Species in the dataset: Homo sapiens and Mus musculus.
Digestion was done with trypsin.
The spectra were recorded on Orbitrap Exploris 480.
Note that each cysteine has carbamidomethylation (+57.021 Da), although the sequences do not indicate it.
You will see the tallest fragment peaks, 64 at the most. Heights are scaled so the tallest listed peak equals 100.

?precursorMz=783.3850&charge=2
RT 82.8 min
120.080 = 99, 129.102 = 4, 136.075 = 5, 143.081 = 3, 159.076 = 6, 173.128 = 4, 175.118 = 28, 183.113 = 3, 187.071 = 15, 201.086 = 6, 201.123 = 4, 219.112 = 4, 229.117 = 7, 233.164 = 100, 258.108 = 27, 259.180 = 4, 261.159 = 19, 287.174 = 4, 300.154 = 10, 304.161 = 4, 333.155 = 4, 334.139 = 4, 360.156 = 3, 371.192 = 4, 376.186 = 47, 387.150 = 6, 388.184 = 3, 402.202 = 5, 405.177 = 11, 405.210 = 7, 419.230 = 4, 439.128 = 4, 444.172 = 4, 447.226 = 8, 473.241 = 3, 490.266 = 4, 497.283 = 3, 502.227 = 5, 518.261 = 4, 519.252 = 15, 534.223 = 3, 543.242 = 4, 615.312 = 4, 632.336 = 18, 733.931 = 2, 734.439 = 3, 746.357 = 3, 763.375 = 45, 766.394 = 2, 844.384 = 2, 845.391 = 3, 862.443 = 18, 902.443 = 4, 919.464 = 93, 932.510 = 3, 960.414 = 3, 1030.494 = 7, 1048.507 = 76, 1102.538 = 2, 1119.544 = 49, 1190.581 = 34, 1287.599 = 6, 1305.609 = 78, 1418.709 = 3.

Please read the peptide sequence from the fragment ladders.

At charge 2+, a precursor m/z of 783.3850 gives a neutral mass of 1564.755 Da.

y ladder, read from the C-terminal end, beginning with water plus a proton (19.018):
y1 175.118: +156.100 = R
y2 304.161: +129.043 = E
y3 405.210: +101.049 = T
y4 519.252: +114.042 = N
y5 632.336: +113.084 = L/I
y6 763.375: +131.039 = M
y7 862.443: +99.068 = V
y8 919.464: +57.021 = G
y9 1048.507: +129.043 = E
y10 1119.544: +71.037 = A
y11 1190.581: +71.037 = A
y12 1305.609: +115.028 = D
Step from the final y ion to the whole peptide (MH+): 260.15 = maybe F + L/I; order not shown

b series from the N-terminal end, starting value H+ (1.007):
b2 261.159: +260.152 = maybe F + L/I; order not shown
b3 376.186: +115.027 = D
b4 447.226: +71.040 = A
b5 518.261: +71.035 = A

These steps get as far as (260.152 Da)DAAEGVMLNTER, leaving the gaps open. Any L could be I.

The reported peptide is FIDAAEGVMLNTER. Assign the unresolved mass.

260.152 = FI (calculated 260.152)
Calculated mass 1564.756 Da; observed 1564.755 Da.

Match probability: 0.99
Peak identities:
| m/z | ion |
|---|---|
| 120.080 | immonium F |
| 143.081 | internal-AA |
| 159.076 | internal-DA-CO |
| 175.118 | y1 |
| 187.071 | internal-DA |
| 201.086 | internal-AE |
| 201.123 | internal-ID-CO |
| 229.117 | internal-ID |
| 233.164 | a2 |
| 258.108 | internal-DAA |
| 261.159 | b2 |
| 300.154 | internal-IDA |
| 304.161 | y2 |
| 371.192 | internal-IDAA |
| 376.186 | b3 |
| 387.150 | internal-DAAE |
| 388.184 | y3-NH3 |
| 405.210 | y3 |
| 419.230 | a4 |
| 447.226 | b4 |
| 490.266 | a5 |
| 502.227 | y4-NH3 |
| 518.261 | b5 |
| 519.252 | y4 |
| 615.312 | y5-NH3 |
| 632.336 | y5 |
| 763.375 | y6 |
| 862.443 | y7 |
| 902.443 | y8-NH3 |
| 919.464 | y8 |
| 1030.494 | y9-H2O |
| 1048.507 | y9 |
| 1119.544 | y10 |
| 1190.581 | y11 |
| 1287.599 | y12-H2O |
| 1305.609 | y12 |